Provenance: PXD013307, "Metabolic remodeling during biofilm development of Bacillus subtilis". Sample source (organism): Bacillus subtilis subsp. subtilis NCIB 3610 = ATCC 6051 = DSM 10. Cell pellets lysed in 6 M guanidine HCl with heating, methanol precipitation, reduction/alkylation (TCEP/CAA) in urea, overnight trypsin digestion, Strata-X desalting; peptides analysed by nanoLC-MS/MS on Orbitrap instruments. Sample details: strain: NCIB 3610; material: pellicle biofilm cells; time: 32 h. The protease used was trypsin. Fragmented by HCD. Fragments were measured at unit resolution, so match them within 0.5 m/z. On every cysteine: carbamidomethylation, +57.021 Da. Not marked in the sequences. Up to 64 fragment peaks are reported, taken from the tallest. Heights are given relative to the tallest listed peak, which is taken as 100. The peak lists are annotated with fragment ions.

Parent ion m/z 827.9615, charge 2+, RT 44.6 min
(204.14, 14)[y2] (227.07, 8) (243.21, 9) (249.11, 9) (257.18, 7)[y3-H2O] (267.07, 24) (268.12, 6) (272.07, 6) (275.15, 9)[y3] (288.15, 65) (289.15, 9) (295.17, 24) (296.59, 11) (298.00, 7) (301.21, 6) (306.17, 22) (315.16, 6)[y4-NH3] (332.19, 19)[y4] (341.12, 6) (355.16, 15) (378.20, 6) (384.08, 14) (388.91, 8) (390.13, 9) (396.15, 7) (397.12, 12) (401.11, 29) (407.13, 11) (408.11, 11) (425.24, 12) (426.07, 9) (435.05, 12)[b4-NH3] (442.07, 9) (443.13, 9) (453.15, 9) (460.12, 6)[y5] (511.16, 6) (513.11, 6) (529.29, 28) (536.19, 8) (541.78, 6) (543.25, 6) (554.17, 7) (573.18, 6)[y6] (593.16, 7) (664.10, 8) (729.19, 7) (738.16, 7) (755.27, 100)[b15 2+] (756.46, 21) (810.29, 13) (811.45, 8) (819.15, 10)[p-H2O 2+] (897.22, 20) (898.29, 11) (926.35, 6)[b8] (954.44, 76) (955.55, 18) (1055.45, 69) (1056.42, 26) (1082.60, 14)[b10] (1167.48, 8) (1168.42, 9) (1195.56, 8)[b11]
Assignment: RPPTVIMMVGLQGAGK (firm)
Molecular formula: C72H127N21O19S2
Calculated monoisotopic mass: 1653.9059 Da
Error: +1.6 ppm
Matched intensity: 22%
Bond coverage: 7 of 15
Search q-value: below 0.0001
Protein match: Signal recognition particle protein (ffh, P37105)
Location: 99-114
Protein's organism: Bacillus subtilis
Observed mass: 1653.908 Da
Stretches of unproven order: R1-M8, V9-G10